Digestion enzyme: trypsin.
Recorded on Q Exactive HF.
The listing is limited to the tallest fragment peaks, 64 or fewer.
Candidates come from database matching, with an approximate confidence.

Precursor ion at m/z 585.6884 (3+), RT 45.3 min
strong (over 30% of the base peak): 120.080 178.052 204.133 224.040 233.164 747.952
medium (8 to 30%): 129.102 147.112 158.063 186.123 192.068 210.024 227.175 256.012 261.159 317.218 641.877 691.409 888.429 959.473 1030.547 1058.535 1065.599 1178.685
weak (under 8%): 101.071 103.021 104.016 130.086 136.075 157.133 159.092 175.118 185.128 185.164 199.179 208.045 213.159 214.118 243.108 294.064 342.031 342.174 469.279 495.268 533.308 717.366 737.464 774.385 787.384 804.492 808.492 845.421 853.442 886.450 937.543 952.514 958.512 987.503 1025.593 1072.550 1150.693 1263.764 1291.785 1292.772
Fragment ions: 147.112: y1 +K | 204.133: y2 +G | 317.218: y3 +I | 1025.593: y10 | 641.877: y12^2 +TR | 691.409: y13^2 +V | 747.952: y14^2 +L | 804.492: y15^2 +L | 261.159: b2 +FL | 129.102: y1-18 | 130.086: y1-17 | 186.123: y2-18 | 233.164: a2 | 185.164: internal LV-28 | 199.179: internal LL-28 | 213.159: internal LV | 227.175: internal LL | 101.071: Imm-Q | 120.080: Imm-F
ID: FLLVTRPAVAEQLIGK (prob. 0.99)
Modified residues: none
Calculated mass: 1754.0454 Da
Measured neutral mass: 1754.043 Da
Stretches of unproven order: T5-R6, P7-L13